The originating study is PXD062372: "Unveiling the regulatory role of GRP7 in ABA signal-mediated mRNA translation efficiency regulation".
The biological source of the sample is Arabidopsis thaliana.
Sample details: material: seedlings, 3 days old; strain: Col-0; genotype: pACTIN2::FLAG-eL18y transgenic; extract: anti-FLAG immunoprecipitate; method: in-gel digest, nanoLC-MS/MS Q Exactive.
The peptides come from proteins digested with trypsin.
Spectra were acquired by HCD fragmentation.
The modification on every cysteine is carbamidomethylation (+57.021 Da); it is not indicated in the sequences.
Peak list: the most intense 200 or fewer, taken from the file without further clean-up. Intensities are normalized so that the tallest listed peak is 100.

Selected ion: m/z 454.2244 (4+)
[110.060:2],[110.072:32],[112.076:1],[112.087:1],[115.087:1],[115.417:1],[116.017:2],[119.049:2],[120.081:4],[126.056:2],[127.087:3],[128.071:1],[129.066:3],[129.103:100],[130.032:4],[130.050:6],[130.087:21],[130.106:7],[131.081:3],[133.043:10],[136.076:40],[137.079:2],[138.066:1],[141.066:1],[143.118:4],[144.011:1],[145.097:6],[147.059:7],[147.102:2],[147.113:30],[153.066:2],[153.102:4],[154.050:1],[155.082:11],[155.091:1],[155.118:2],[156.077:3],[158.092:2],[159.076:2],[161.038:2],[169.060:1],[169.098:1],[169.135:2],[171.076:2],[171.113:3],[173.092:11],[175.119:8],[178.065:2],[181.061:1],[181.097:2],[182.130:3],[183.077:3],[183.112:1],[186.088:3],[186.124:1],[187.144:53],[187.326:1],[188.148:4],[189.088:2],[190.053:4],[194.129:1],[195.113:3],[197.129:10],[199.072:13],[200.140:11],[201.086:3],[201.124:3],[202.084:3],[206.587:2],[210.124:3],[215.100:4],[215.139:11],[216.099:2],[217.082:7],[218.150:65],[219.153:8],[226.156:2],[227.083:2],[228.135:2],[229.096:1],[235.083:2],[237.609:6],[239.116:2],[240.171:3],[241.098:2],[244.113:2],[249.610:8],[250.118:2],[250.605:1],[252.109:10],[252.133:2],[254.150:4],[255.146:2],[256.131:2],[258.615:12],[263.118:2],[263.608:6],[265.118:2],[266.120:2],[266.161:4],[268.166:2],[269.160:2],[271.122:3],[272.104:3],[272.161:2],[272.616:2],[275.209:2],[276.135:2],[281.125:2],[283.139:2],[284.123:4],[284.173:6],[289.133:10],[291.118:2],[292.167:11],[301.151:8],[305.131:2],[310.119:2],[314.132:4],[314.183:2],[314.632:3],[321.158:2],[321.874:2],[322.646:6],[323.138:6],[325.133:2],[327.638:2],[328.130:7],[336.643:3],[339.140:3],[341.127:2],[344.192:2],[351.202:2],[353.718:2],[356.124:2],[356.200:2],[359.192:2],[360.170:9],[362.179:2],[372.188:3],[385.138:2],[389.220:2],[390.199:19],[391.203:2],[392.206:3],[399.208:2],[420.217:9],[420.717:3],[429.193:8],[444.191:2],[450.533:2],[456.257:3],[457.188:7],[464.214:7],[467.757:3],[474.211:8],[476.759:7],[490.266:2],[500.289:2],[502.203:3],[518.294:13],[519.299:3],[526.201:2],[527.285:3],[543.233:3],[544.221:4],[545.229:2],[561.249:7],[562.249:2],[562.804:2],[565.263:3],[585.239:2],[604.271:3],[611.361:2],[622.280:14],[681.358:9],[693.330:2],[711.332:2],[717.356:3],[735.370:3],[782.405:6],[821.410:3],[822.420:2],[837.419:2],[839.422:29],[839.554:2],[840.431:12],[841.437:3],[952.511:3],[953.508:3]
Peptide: CKANSEATLGTYKGDAK
ID confidence: high
PTMs: only the fixed ones
Elemental formula: C75H124N22O28S
Precursor error: +0.5 ppm
Intensity explained: 50%
Interpreted peaks:
* 147.113 = y1
* 218.150 = y2
* 390.199 = y4
* 518.294 = y5
* 681.358 = y6
* 782.405 = y7
* 839.422 = y8
* 420.217 = y8 2+
* 952.511 = y9
* 476.759 = y9 2+
* 527.285 = y10 2+
* 562.804 = y11 2+
* 289.133 = b2
* 360.170 = b3
* 474.211 = b4
* 237.609 = b4 2+
* 561.249 = b5
* 281.125 = b5 2+
* 129.103 = y1-H2O
* 130.087 = y1-NH3
* 200.140 = y2-H2O
* 201.124 = y2-NH3
* 372.188 = y4-H2O
* 500.289 = y5-H2O
* 821.410 = y8-H2O
* 467.757 = y9-H2O 2+
* 271.122 = b2-H2O
* 272.104 = b2-NH3
* 457.188 = b4-NH3
* 229.096 = b4-NH3 2+
* 543.233 = b5-H2O
* 544.221 = b5-NH3
* 272.616 = b5-NH3 2+
* 336.643 = b6-H2O 2+
* 133.043 = a1
* 254.150 = int. TLG-H2O
* 272.161 = int. TLG
* 301.151 = int. KGD
* 314.183 = int. KAN
* 464.214 = int. YKGD
* 136.076 = Imm-Y
* 137.079 = Imm-Y isotope
* 219.153 = y2 isotope
* 391.203 = y4 isotope
* 420.717 = y8 2+ isotope
* 519.299 = y5 isotope
* 545.229 = b5-NH3 isotope
* 562.249 = b5 isotope
* 822.420 = y8-H2O isotope
* 840.431 = y8 isotope
* 841.437 = y8 2nd isotope
* 953.508 = y9 isotope